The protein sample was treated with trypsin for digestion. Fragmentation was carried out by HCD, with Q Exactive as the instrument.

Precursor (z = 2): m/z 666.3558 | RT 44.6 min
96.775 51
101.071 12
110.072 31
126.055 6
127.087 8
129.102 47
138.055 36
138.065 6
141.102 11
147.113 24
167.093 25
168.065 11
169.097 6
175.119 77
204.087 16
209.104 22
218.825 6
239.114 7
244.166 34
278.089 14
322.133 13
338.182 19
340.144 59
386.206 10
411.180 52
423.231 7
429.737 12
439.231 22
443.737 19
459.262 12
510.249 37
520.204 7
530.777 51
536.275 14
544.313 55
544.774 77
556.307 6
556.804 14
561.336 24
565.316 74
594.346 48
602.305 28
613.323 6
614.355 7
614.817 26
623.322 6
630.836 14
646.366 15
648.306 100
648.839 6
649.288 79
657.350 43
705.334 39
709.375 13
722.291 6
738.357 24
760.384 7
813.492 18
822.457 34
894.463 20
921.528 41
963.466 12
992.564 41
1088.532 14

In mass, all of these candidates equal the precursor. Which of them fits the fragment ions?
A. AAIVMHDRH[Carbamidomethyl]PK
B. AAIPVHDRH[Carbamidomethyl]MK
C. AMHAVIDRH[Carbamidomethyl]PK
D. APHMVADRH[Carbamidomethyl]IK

C fits best.

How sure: 0.90
Peak annotations: 110.072 [imm(H)] | 129.102 [y1-H2O] | 147.113 [y1] | 209.104 [internal HA] | 244.166 [y2] | 322.133 [b3-H2O] | 340.144 [b3] | 411.180 [b4] | 510.249 [b5] | 544.774 [b9^2] | 556.307 [y9-H2O^2] | 556.804 [y9-NH3^2] | 565.316 [y9^2] | 594.346 [y4] | 630.836 [y10^2] | 657.350 [p-H2O^2] | 709.375 [y5] | 738.357 [b7] | 822.457 [y6] | 894.463 [b8] | 921.528 [y7] | 992.564 [y8] | 1088.532 [b9]